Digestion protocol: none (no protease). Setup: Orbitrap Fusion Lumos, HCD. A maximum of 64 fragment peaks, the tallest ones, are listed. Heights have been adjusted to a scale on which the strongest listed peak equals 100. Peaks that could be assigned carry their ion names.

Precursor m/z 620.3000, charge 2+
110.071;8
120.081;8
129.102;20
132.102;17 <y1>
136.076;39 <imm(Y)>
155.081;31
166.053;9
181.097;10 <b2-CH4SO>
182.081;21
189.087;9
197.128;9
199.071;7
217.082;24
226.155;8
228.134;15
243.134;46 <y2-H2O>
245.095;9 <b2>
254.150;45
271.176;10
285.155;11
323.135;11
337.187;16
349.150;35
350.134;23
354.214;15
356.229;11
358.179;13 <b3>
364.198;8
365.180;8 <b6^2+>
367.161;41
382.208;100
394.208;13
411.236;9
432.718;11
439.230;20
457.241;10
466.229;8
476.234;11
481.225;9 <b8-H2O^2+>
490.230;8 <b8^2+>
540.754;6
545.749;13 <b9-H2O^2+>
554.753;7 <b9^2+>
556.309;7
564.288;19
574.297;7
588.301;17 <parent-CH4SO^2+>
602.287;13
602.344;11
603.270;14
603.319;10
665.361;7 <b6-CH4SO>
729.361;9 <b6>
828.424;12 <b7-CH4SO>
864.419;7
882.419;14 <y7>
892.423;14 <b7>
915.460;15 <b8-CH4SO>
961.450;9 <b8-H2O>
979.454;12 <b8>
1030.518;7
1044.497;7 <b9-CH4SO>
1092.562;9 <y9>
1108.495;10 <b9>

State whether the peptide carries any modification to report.
Yes, the peptide bears oxidation on M1.

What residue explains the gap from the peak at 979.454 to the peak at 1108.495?
The step is 129.041; glutamate (E) has residue mass 129.043 and matches it.

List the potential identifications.
M[Oxidation]PIKDQYSEL
Certainty: firm

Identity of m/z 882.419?
The ion y7 accounts for m/z 882.419: the last 7 residues (KDQYSEL), charge 1+.

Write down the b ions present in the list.
b2, b3, b6, b7, b8 and b9.